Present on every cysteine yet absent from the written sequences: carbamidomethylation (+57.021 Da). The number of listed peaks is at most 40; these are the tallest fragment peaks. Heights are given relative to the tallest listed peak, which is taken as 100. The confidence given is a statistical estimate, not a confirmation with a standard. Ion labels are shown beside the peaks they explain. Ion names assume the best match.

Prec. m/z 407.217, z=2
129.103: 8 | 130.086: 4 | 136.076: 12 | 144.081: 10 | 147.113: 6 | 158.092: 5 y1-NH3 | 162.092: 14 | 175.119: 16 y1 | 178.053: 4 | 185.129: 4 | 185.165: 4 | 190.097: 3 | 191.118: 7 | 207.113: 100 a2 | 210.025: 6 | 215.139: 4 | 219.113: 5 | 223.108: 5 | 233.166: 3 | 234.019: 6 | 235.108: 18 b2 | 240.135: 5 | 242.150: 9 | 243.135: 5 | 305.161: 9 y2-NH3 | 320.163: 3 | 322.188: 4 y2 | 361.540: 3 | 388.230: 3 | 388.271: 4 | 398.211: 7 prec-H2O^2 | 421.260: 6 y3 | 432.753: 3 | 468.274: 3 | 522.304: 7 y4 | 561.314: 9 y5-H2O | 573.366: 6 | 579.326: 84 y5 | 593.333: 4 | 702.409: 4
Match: SFGTVFR
Probability correct: 99%
PTMs: none | Cleavages seen: 5 of 6 | Precursor neutral mass: 812.419 Da | Order not shown by the fragments: S1-F2

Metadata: The sample was taken from Dictyostelium discoideum. O-fucosylated proteins of Dictyostelium discoideum slugs were captured by immunoprecipitation with anti-O-Ser-fucose antibodies. Wild-type AX3 was compared with a spy knockout lacking the O-fucosyltransferase, using three biological replicates with three technical replicates each. Digestion enzyme: trypsin. Instrument: Q Exactive Plus (fragmentation by HCD).